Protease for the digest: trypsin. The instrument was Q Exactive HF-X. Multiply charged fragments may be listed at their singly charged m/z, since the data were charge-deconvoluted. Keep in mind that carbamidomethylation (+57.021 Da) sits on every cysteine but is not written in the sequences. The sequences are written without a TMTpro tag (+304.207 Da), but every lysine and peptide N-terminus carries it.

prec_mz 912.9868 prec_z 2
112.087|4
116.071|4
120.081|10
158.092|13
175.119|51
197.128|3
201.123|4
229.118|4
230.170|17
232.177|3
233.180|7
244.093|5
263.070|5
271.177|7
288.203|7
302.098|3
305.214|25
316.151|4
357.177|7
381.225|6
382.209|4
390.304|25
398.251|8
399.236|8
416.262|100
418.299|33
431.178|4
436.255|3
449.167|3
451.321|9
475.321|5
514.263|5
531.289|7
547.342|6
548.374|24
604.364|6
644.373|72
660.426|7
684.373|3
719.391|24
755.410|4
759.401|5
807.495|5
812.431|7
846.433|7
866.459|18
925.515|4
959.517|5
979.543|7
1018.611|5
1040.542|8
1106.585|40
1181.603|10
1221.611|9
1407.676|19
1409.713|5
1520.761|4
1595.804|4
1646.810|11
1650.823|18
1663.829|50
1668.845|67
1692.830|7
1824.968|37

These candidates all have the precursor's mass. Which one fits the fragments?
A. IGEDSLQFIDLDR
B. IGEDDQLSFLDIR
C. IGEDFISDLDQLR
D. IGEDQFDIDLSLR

C.

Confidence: 99%
Matched peaks:
112.087  imm R-NH3
120.081  imm F
158.092  y1-NH3+
175.119  y1+
201.123  int. IS
229.118  int. DL
244.093  int. DQ
271.177  y2-NH3+
288.203  y2+
302.098  int. GED
305.214  whole tag
316.151  int. ISD
357.177  int. LDQ
390.304  a1+
398.251  y3-H2O+
399.236  y3-NH3+
416.262  y3+
418.299  b1+
431.178  int. SDLD
449.167  int. GEDF
475.321  b2+
514.263  y4-NH3+
531.289  y4+
604.364  b3+
644.373  y5+
719.391  b4+
759.401  y6+
846.433  y7+
866.459  b5+
959.517  y8+
979.543  b6+
1106.585  y9+
1181.603  b8+
1221.611  y10+
1407.676  y12+
1409.713  b10+
1824.968  parent+